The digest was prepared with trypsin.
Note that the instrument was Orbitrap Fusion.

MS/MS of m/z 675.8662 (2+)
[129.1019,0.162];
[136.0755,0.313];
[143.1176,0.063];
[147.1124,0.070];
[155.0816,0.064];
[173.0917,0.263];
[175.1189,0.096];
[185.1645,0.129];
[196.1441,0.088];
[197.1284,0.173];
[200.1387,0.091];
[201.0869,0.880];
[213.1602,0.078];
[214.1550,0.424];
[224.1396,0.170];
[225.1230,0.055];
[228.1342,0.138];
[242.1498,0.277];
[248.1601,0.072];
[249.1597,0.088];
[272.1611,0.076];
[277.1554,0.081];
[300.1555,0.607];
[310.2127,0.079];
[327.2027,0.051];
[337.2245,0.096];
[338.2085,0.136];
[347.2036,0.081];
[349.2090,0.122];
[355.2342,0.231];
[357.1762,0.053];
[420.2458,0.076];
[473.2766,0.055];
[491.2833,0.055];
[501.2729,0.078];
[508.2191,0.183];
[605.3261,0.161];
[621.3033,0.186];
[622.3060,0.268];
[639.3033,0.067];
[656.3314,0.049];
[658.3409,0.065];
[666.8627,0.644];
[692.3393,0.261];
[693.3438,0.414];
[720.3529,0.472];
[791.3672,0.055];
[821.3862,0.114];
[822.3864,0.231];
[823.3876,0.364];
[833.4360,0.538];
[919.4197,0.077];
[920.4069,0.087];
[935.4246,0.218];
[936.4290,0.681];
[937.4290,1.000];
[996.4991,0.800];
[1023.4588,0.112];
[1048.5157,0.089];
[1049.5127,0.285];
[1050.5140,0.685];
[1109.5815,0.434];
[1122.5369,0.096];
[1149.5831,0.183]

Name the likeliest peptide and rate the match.
QLIYLDNAATTK - 0.99

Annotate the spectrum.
{"129.1019": "y1-H2O", "136.0755": "Y immonium", "147.1124": "y1", "214.1550": "a2", "224.1396": "b2-H2O", "225.1230": "b2-NH3", "242.1498": "b2", "248.1601": "y2", "337.2245": "b3-H2O", "338.2085": "b3-NH3", "349.2090": "y3", "355.2342": "b3", "420.2458": "y4", "473.2766": "y5-H2O", "491.2833": "y5", "501.2729": "b4-NH3", "605.3261": "y6", "666.8627": "p-H2O++", "720.3529": "y7", "833.4360": "y8", "996.4991": "y9", "1109.5815": "y10"}